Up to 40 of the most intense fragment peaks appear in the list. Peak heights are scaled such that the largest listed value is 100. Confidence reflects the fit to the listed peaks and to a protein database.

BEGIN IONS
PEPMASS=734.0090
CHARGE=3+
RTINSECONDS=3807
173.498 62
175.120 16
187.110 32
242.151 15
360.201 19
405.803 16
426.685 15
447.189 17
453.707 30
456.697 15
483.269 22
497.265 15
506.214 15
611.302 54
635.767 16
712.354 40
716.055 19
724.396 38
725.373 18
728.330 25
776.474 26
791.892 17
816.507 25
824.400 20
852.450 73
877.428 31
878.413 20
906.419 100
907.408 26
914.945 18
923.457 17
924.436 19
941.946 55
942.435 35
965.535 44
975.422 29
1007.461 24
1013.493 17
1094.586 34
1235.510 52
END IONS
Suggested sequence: K(+58.01)MEGDLNEMEIQLNHANR
Confidence: 75%
Identified fragments: y7 at 852.450, y16^2 at 941.946, y5 at 611.302, b10 at 1235.510, y8 at 965.535, y6 at 724.396, y9 at 1094.586, y15^2 at 877.428, b8 at 975.422, p-17^3 at 728.330, y17^2 at 1007.461, y8^2 at 483.269, y3 at 360.201, b3 at 447.189, y1 at 175.120, y4 at 497.265, internal IQ at 242.151

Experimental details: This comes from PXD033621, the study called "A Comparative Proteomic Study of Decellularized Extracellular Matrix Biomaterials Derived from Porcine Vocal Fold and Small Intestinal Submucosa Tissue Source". The sample material stems from Sus scrofa. Sample details: material: vocal fold; treatment: native (not decellularized). Digestion was done with trypsin. Acquisition instrument: Orbitrap Fusion.